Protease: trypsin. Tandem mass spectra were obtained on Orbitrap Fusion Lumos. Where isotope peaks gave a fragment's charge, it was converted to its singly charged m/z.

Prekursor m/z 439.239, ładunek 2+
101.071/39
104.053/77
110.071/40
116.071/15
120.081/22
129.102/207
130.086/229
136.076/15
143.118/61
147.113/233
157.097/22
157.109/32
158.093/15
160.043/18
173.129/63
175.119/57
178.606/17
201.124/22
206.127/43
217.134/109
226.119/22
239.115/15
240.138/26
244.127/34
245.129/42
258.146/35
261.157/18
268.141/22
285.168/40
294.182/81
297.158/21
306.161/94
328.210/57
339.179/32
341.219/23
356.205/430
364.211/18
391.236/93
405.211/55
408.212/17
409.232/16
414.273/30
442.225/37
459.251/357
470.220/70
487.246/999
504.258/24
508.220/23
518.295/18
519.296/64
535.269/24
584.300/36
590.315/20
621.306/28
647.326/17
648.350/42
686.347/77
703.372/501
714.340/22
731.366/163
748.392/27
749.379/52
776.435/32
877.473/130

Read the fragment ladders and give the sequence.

Precursor (2+) at m/z 439.239: neutral mass 876.463 Da.

The y series is read from the C-terminus and starts from water plus a proton (19.018):
y1 147.113: +128.095 = K
y2 294.182: +147.069 = F
y3 391.236: +97.054 = P
Final y -> MH+: 486.23 = unidentified residues

Here is the b series, read from the N-terminus and starting from a proton (1.007):
b2 285.168: +284.161 = a gap consistent with Q + R
b3 356.205: +71.037 = A
b4 487.246: +131.041 = M
b5 584.300: +97.054 = P
b6 731.366: +147.066 = F
From the final b ion to the full peptide (MH+, water subtracted): 128.09 = K

Result: <284.161>AMPFK, incomplete where a mass is shown.

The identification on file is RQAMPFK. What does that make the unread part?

RQ weighs 284.160, for the gap of 284.161.
Calculated mass 876.464 Da; observed 876.463 Da.

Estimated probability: 0.99
Peak annotations: y1 at 147.113; y2 at 294.182; y3 at 391.236; y5^2 at 297.158; b2 at 285.168; b3 at 356.205; b4 at 487.246; b4^2 at 244.127; b5 at 584.300; b6 at 731.366; y1-H2O at 129.102; y1-NH3 at 130.086; b2-NH3 at 268.141; b3-NH3 at 339.179; b4-NH3 at 470.220; b6-NH3 at 714.340; a3 at 328.210; a4 at 459.251; a6 at 703.372; precursor at 877.473; internal PF-CO at 217.134; internal PF at 245.129; Imm-Q at 101.071; Imm-M at 104.053; Imm-F at 120.081